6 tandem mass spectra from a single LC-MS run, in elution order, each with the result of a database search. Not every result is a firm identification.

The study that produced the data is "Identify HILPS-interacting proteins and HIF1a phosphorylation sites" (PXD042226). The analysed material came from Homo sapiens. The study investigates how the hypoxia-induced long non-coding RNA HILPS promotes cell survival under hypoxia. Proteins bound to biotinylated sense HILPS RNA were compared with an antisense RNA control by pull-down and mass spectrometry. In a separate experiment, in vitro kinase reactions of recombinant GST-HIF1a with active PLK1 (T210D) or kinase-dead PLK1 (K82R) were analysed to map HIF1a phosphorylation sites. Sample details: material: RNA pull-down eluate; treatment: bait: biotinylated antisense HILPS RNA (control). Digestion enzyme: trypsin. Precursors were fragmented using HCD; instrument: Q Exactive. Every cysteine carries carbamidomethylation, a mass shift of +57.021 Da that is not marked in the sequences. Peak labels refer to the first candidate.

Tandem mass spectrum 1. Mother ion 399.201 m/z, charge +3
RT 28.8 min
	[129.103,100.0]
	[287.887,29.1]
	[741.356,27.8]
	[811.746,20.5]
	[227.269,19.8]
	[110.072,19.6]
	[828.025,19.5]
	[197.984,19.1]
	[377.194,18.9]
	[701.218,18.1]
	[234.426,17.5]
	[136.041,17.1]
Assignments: no assignments
Suggested sequence: unassigned

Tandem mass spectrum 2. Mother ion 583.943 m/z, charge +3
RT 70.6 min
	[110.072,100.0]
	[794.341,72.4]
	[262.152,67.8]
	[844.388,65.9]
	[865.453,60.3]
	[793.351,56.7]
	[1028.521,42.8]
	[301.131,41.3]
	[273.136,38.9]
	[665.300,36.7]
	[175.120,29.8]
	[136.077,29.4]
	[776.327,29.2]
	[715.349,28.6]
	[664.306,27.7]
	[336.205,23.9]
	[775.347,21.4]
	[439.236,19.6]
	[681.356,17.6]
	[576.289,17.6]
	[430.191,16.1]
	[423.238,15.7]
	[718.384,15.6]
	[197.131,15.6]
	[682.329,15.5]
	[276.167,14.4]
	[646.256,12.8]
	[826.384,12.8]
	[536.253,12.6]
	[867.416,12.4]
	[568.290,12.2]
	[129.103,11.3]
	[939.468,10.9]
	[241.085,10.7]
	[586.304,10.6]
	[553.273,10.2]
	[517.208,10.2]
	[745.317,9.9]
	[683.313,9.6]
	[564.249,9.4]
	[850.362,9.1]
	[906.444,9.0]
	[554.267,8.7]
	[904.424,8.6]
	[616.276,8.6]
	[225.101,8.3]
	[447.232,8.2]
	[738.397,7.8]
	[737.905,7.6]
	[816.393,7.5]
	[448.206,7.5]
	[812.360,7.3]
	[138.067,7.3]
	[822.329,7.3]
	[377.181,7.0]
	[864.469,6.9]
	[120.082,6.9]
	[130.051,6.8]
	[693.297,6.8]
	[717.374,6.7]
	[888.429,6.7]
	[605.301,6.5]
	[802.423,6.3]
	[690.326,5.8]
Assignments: H immonium = 110.072; Y immonium = 136.077; y1+ = 175.120; HS internal = 225.101; EE[-18.0106] internal = 241.085; y2+ = 276.167; b3+ = 336.205; b4+ = 423.238; y3+ = 439.236; HSYE internal = 517.208; y4-NH3+ = 536.253; y4+ = 553.273; b5-H2O+ = 568.290; b5+ = 586.304; y5+ = 664.306; b6+ = 715.349; y6-H2O+ = 775.347; y12++ = 776.327; y6+ = 793.351; a7+ = 816.393; b7-H2O+ = 826.384; b7+ = 844.388; y7-H2O+ = 888.429; y7+ = 906.444; b8-H2O+ = 939.468
Suggested sequence: VVHSYEELEE[-18.0106]NYTR (confidence 0.55); else VVHSYEELE[-18.0106]ENYTR (confidence 0.35)

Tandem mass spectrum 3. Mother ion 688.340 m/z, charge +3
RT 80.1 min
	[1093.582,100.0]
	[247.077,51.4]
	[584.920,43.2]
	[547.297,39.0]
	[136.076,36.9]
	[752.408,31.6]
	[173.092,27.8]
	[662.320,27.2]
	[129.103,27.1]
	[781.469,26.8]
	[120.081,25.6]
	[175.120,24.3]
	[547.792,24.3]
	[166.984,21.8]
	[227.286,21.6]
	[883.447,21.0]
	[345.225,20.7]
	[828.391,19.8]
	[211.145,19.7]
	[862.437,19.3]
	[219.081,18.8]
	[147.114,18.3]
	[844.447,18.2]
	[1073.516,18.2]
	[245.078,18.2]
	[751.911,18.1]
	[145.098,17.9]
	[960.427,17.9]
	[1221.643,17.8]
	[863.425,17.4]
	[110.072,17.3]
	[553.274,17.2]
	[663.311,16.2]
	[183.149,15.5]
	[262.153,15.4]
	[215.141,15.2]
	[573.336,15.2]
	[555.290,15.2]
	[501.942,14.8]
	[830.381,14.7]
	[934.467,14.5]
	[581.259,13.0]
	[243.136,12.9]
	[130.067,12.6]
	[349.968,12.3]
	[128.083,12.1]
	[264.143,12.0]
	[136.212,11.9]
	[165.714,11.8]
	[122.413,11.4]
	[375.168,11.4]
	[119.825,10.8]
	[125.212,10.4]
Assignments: H immonium = 110.072; y1+ = 175.120; a2+ = 219.081; b2+ = 247.077; y2+ = 262.153; y4++ = 264.143; y9++ = 547.297; y13++ = 751.911; y13++ 13C = 752.408; y7+ = 883.447; y9+ = 1093.582; y10+ = 1221.643
Suggested sequence: MDEPSPLAQPLELNQHSR with an M+1 precursor (confidence 0.70); else MDEPSPLAQ[+0.9840]PLELNQHSR (confidence 0.20)

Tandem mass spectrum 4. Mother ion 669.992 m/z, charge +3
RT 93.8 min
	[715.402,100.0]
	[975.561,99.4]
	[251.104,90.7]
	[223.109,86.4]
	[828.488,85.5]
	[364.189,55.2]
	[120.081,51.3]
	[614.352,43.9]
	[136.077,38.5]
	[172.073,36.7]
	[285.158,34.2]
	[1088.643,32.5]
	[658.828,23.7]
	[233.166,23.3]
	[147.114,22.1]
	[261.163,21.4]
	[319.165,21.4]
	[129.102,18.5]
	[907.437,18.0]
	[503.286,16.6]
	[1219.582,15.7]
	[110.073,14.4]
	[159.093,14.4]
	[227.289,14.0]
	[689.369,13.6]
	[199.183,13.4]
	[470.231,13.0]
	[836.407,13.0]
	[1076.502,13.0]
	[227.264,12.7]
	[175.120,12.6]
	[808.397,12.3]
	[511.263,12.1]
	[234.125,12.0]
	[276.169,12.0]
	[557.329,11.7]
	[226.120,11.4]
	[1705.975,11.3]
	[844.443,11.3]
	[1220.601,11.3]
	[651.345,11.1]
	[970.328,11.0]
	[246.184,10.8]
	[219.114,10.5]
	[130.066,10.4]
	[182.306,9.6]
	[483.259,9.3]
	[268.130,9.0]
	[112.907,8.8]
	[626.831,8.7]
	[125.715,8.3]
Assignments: F immonium = 120.081; y1-H2O+ = 129.102; y1+ = 147.114; W immonium = 159.093; b2+ = 172.073; b3-NH3+ = 268.130; b3+ = 285.158; y3+ = 319.165; y5+ = 503.286; y12++ = 658.828; y6+ = 689.369; y7+ = 836.407; y8+ = 907.437; y11+ = 1219.582
Suggested sequence: NGIAFMGPPSQAM[+15.9949]WALGDK with an M+1 precursor (confidence 0.99)
Molecular formula: C89H135N23O26S2
Share of listed intensity explained: 24%
Residues whose order the peaks leave open: N1-G2, A4-G7, P9-Q11, A15-L16, G17-D18

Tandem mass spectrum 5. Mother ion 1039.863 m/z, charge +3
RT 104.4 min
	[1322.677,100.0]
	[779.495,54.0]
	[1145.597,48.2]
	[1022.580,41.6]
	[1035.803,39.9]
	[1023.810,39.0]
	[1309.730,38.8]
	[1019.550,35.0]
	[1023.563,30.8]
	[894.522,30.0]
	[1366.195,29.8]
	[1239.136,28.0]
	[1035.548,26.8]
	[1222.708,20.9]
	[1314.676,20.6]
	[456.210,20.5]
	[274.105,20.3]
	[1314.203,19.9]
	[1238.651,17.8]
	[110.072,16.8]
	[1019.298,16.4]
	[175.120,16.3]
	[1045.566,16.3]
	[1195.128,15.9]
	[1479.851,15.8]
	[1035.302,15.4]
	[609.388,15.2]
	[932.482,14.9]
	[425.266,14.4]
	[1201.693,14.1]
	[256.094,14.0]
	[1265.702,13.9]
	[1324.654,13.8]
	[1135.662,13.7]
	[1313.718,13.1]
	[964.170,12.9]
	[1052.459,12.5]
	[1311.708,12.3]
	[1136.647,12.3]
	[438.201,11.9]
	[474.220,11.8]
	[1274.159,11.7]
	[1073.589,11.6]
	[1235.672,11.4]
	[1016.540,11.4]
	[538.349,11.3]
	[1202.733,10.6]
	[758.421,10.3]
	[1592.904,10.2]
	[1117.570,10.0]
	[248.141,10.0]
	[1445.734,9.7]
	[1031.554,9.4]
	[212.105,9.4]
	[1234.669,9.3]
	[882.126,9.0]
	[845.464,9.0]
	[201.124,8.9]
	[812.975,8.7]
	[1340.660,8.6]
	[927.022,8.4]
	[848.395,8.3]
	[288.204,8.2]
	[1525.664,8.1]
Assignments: H immonium = 110.072; y1+ = 175.120; SL internal = 201.124; b3-H2O+ = 256.094; b3+ = 274.105; y2+ = 288.204; y3+ = 425.266; b5-H2O+ = 456.210; b5+ = 474.220; y4+ = 538.349; y5+ = 609.388; y7+ = 779.495; y16-H2O++ = 845.464; y8+ = 894.522; y9+ = 1022.580; y10+ = 1135.662; y22++ = 1145.597; y23++ = 1195.128; y11+ = 1222.708; y24++ = 1238.651; y25++ = 1274.159; y12+ = 1309.730; y26++ = 1322.677; y27++ = 1366.195; y14+ = 1479.851; b16+ = 1525.664; y15+ = 1592.904
Suggested sequence: EGSLSPASVGSDTLSDLGISSLQDGLALHIR plus a sodium ion in place of a proton (+21.982 Da), site not determined (confidence 0.90)

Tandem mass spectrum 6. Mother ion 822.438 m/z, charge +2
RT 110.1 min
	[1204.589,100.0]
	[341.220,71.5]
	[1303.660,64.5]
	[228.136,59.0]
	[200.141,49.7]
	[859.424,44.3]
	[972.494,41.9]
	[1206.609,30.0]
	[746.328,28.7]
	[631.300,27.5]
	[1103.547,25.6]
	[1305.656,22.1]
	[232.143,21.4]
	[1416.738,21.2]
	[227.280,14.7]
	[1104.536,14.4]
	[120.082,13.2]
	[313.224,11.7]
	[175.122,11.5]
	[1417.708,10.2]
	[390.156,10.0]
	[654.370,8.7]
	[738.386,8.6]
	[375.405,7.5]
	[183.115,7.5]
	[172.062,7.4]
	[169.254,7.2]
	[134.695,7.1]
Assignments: y1+ = 175.122; a2+ = 200.141; b2+ = 228.136; y2+ = 232.143; a3+ = 313.224; b3+ = 341.220; y9+ = 1103.547; y10+ = 1204.589; y11+ = 1303.660; y12+ = 1416.738
Suggested sequence: NLLVTM[+15.9949]LID[-18.0106]QLCGR (confidence 0.35)